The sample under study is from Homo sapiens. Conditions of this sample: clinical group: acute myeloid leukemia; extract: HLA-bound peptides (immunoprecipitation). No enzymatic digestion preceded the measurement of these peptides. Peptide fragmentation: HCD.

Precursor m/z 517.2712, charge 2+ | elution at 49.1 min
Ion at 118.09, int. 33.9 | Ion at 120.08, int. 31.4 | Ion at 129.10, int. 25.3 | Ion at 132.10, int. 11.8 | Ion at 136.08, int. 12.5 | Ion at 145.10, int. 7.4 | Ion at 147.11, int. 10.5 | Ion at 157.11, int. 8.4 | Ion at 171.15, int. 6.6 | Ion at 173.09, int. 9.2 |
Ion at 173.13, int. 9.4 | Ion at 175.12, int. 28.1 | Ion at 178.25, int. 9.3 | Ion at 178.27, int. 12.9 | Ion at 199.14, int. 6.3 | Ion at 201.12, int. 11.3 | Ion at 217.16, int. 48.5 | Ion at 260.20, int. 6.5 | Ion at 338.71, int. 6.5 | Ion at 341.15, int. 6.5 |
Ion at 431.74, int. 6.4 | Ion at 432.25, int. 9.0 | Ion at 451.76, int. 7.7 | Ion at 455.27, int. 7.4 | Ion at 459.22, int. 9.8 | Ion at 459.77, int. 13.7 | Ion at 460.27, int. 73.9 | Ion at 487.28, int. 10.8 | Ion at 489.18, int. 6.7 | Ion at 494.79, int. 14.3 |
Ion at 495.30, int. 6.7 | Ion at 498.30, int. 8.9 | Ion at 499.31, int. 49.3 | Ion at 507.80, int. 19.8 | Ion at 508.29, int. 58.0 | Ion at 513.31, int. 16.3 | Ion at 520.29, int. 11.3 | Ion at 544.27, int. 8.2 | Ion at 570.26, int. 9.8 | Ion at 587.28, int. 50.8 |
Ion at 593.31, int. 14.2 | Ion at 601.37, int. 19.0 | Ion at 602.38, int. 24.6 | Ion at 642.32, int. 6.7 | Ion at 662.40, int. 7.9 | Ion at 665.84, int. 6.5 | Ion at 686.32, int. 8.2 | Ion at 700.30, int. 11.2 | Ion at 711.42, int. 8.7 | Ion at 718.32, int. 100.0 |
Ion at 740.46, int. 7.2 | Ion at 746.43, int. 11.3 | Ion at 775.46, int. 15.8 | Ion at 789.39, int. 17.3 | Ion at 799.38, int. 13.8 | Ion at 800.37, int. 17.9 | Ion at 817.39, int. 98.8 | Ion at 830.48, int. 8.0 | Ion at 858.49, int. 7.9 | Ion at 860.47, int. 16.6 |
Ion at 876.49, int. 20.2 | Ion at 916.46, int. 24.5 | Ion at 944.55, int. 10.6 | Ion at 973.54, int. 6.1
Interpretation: KTNDQMVVV (prob. 0.99)
PTMs: none; Precursor error: +0.5 ppm; Bond coverage: 5 of 8; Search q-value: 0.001; Source protein: 26S proteasome non-ATPase regulatory subunit 7 (PSMD7, P51665); Organism: Homo sapiens; Residues whose order the peaks leave open: K1-D4
Fragment annotation: y(1)+ +V = 118.09, y(2)+ +V = 217.16, b(4)+ = 459.22, b(5)+ +Q = 587.28, b(6)+ +M = 718.32, b(7)+ +V = 817.39, b(8)+ +V = 916.46, y(2)-H2O+ = 199.14, b(5)-NH3+ = 570.26, b(6)-H2O+ = 700.30, b(7)-H2O+ = 799.38, b(7)-NH3+ = 800.37, a(7)+ = 789.39, internal NDQM = 489.18